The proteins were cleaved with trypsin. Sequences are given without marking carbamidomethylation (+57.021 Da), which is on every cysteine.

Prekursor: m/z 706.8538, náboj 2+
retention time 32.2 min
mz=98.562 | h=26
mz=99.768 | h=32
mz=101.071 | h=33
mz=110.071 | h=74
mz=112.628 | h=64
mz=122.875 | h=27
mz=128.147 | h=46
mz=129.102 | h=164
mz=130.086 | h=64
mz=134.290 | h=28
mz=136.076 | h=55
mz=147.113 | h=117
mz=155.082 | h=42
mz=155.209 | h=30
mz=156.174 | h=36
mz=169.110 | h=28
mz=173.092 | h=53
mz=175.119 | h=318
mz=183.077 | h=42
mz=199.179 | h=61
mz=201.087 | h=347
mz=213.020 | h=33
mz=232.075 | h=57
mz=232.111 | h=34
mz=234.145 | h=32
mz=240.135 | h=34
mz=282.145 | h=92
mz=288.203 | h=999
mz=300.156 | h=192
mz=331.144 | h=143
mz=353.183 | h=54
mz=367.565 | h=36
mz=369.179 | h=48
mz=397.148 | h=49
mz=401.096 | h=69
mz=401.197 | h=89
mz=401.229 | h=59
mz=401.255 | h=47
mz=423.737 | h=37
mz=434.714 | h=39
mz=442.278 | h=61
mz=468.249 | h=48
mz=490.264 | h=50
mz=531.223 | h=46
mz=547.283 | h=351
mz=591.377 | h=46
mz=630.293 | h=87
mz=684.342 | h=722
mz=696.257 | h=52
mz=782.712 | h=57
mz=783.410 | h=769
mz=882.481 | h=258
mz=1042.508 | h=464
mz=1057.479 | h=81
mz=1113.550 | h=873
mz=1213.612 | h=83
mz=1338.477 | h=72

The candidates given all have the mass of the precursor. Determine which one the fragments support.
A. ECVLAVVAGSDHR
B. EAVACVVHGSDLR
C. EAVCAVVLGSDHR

B, that is, EAVACVVHGSDLR. Matched b and y ions by option: 1 for A, 13 for B and 9 for C.

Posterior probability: 0.99
Peak labels:
ion	m/z
y1	175.12
y2	288.20
y4	490.26
y5	547.28
y6	684.34
y7	783.41
y8	882.48
y9	1042.51
y10	1113.55
b2	201.09
b3	300.16
b5	531.22
b6	630.29
b2-18	183.08
b3-18	282.15
b4-18	353.18
a2	173.09
internal-AC	232.08
internal-VAC	331.14
internal-HGSD	397.15
imm(H)	110.07